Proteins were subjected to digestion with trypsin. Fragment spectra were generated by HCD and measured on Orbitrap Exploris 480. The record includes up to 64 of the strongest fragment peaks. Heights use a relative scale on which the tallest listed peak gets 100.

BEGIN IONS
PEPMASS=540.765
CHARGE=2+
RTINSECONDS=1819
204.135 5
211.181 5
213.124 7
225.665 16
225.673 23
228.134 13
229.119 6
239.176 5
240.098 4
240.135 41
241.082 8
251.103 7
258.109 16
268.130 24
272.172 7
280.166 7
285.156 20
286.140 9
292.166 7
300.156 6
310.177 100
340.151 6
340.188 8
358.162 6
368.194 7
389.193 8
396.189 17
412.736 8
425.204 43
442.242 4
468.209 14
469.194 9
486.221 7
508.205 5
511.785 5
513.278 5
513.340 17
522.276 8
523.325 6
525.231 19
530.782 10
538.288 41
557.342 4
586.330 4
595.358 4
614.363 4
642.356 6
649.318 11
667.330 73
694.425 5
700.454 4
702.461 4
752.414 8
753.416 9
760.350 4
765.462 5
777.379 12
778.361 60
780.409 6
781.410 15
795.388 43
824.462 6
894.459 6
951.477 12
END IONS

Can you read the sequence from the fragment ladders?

With m/z 540.765 and charge 2+, the precursor has a neutral mass of 1079.515 Da.

y series, read from the C-terminus, beginning at water plus a proton (19.018):
y2 310.177: +291.159 = a gap that may be K + Y (this step gives no order)
y3 425.204: +115.027 = D
y4 538.288: +113.084 = L/I
y5 667.330: +129.042 = E
y6 795.388: +128.058 = Q
y7 894.459: +99.071 = V
y8 951.477: +57.018 = G
Mass difference, last y ion to MH+: 129.05 = E

Sequence with mass gaps: EGVQELD<291.159>. Read L as L or I.

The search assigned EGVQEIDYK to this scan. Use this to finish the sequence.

291.159 Da is YK, whose residues add up to 291.158.
The whole peptide comes to 1079.514 Da, against 1079.515 measured.

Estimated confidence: confident, 99%
Fragment annotation: 228.134 (internal VQ) | 229.119 (internal ID) | 240.098 (internal QE-H2O) | 258.109 (internal QE) | 268.130 (b3-H2O+) | 285.156 (internal GVQ) | 286.140 (b3+) | 292.166 (y2-H2O+) | 310.177 (y2+) | 340.151 (internal EID-H2O) | 358.162 (internal EID) | 389.193 (y6-H2O++) | 396.189 (b4-H2O+) | 425.204 (y3+) | 486.221 (internal QEID) | 525.231 (b5-H2O+) | 538.288 (y4+) | 649.318 (y5-H2O+) | 667.330 (y5+) | 777.379 (y6-H2O+) | 778.361 (y6-NH3+) | 795.388 (y6+) | 894.459 (y7+) | 951.477 (y8+)